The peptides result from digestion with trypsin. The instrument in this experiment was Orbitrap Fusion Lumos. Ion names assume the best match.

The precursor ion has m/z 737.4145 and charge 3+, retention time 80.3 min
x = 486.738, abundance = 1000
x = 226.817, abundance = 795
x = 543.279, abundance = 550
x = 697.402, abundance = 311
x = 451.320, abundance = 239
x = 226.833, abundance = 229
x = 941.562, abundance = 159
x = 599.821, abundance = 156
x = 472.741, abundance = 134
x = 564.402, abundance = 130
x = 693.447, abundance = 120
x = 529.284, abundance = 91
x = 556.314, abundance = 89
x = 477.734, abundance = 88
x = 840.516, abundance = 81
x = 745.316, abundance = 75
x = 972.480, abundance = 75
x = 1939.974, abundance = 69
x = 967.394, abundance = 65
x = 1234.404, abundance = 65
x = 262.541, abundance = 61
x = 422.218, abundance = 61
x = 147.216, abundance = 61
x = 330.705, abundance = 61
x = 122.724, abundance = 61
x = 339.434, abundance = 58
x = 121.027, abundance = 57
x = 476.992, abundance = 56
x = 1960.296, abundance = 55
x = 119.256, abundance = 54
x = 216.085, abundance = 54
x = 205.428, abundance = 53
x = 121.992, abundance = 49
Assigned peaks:
- 422.22: b5^2+
- 451.32: y1
- 477.73: b6-H2O^2+
- 486.74: b6^2+
- 543.28: b7^2+
- 556.31: b2
- 564.40: y2
- 599.82: b8^2+
- 693.45: y3
- 840.52: y4
- 941.56: y5
- 972.48: b6
Possible identities:
  (tmtpro)-NHETGELLATFELK(tmtpro) | 0.99
Modifications: a TMTpro tag on the N-terminus and a TMTpro tag on K14
Monoisotopic mass: 2209.2240 Da
Mass error: -1.0 ppm
Cleavages seen: 10 of 13
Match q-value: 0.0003
Order not fixed by the main ion series: N1-H2, E3-G5